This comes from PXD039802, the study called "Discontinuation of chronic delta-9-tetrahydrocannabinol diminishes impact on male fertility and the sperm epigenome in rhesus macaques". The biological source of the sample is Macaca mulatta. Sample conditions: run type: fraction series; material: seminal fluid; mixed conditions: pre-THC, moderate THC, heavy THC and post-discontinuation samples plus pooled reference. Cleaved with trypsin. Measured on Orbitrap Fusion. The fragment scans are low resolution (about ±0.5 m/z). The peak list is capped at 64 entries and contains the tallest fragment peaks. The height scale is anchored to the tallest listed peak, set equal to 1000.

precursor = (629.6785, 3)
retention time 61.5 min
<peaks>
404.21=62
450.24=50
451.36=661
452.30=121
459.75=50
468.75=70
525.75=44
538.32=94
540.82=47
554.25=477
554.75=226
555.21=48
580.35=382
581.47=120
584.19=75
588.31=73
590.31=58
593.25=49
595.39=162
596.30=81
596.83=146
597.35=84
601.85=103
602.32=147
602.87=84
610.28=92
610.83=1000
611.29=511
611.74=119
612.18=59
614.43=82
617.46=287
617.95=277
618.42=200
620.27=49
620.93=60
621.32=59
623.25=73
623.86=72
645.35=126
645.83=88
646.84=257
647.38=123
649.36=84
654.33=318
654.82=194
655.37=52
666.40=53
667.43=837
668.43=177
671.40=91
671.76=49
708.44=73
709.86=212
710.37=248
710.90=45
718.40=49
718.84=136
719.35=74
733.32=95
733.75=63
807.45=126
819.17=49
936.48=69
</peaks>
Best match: [+304.2071]-M[+15.9949]QQVENGLSEK[+304.2071], almost certain, 99%
Chemical formula: C67[13C]14H137N17[15N]4O27S; Monoisotopic mass: 1886.0065 Da; Intensity explained: 46%; Backbone bonds with an ion: 8 of 10; Measured neutral mass: 1886.014 Da; Order taken from the database: S9-E10
Ion assignments:
451.36 → y1
667.43 → y3
540.82 → y7^2
590.31 → y8^2
718.40 → y10^2
708.44 → b3
807.45 → b4
936.48 → b5
468.75 → b5^2
525.75 → b6^2
554.25 → b7^2
610.83 → b8^2
601.85 → b8-18^2
580.35 → y2 or b2
645.35 → b9-18^2 or y9-18^2
654.33 → b9^2 or y9^2
668.43 → y3 13C